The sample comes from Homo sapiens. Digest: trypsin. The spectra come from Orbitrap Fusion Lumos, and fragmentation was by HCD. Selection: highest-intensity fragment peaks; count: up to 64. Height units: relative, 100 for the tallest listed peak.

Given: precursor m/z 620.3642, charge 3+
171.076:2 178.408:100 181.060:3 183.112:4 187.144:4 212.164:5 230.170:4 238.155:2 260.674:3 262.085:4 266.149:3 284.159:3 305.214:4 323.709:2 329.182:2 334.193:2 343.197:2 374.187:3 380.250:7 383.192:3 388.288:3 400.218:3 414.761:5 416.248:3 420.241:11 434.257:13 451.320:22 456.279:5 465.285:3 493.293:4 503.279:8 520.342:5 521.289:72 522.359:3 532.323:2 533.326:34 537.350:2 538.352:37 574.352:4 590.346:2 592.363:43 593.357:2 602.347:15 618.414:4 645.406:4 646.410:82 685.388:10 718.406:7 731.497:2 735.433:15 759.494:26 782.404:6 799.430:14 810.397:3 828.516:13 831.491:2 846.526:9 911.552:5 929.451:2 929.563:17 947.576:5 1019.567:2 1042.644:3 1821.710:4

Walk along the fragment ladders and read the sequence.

Precursor m/z 620.3642 at 3+ works out to 1858.071 Da neutral mass.

In the y series, reading runs from the C-terminus and begins at water plus a proton (19.018):
y1 451.320: +432.302 = K(+304.21)
y2 538.352: +87.032 = S
y3 685.388: +147.036 = M(+15.99)
y4 799.430: +114.042 = N
Mass difference, last y ion to MH+: 1059.65 = unidentified residues

b ladder as read from the N-terminus, with a proton (1.007) as the base:
b1 420.241: +419.234 = D with the terminal +304.21
b2 533.326: +113.085 = L/I
b3 646.410: +113.084 = L/I
b4 759.494: +113.084 = L/I
b5 846.526: +87.032 = S
b6 947.576: +101.050 = T

Between the cleavages of b 947.576 and y 799.430, by the precursor mass: 113.08 = L/I

The matched peptide reads (+304.21)-DLIISTLNM(+15.99)SK(+304.21) and has a calculated mass of 1858.073 Da. The ladders do not distinguish L from I.

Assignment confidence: high
Peak identities: 451.32 -> y1 | 538.35 -> y2 | 685.39 -> y3 | 343.20 -> y3++ | 799.43 -> y4 | 400.22 -> y4++ | 420.24 -> b1 | 533.33 -> b2 | 646.41 -> b3 | 759.49 -> b4 | 846.53 -> b5 | 947.58 -> b6 | 520.34 -> y2-H2O | 260.67 -> y2-H2O++ | 334.19 -> y3-H2O++ | 735.43 -> y4-CH4SO | 782.40 -> y4-NH3 | 828.52 -> b5-H2O | 929.56 -> b6-H2O | 1042.64 -> b7-H2O | 618.41 -> a3 | 731.50 -> a4 | 262.09 -> int. NM(+15.99) | 329.18 -> int. TLN | 305.21 -> tag ion